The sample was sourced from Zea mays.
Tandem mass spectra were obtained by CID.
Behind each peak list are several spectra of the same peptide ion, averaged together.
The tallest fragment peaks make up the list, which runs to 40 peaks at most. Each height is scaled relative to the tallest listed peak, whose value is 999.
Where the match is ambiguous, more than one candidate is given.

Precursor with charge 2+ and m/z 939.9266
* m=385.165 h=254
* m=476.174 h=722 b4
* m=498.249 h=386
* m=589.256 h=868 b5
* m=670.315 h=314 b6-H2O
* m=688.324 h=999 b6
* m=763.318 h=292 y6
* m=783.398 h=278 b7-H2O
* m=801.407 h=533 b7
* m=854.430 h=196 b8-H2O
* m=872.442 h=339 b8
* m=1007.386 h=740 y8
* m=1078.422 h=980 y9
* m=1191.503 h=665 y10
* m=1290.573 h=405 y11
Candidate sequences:
* DTVC(+57.02)IVLADETC(+57.02)EEPK (90%)
Elemental formula: C77H127N19O31S2; Calculated mass: 1877.8387 Da; Bond coverage: 6 of 15; Residues whose order the peaks leave open: D1-C4, D9-E10, T11-K16